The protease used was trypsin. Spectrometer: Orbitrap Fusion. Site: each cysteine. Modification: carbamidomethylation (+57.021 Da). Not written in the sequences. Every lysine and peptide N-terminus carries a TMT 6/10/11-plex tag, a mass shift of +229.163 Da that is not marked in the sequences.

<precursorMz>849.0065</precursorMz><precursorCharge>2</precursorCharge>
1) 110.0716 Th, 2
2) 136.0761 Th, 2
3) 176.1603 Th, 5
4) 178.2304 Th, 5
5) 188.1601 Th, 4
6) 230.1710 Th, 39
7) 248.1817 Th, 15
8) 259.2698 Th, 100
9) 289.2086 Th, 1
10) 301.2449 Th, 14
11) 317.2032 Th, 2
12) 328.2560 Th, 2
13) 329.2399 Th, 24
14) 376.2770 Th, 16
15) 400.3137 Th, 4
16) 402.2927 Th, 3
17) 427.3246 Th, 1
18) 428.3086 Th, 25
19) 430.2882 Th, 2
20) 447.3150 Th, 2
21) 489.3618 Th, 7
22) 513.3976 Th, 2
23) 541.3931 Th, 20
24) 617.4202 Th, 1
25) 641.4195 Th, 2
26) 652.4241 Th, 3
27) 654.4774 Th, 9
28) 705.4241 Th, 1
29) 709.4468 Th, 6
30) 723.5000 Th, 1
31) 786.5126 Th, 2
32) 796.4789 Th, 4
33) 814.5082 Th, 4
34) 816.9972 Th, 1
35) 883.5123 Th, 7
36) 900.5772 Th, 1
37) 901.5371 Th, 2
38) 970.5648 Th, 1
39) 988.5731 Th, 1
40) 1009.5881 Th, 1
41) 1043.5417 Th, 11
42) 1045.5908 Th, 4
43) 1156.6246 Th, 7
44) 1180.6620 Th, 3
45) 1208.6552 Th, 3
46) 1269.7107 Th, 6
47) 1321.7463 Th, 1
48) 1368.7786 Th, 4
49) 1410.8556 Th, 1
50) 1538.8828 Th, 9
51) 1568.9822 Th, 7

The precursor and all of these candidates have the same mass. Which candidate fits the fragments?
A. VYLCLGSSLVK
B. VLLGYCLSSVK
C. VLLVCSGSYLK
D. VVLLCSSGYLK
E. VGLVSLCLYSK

Chosen: D (VVLLCSSGYLK). Totals of matched b and y ions: 4 for A, 4 for B, 14 for C, 20 for D and 4 for E.

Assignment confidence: near certain, 99%
Fragment assignments:
230.1710  cleaved tag
428.3086  b2
329.2399  b1
541.3931  b3
376.2770  y1
301.2449  a1
1043.5417  y7
654.4774  b4
1156.6246  y8
883.5123  y6
489.3618  y2
709.4468  y4
1269.7107  y9
796.4789  y5
1368.7786  y10
1045.5908  b8
400.3137  a2
814.5082  b5
1208.6552  b9
1180.6620  a9
652.4241  y3
901.5371  b6
513.3976  a3
786.5126  a5
136.0761  imm(Y)
970.5648  b7-H2O
988.5731  b7
1321.7463  b10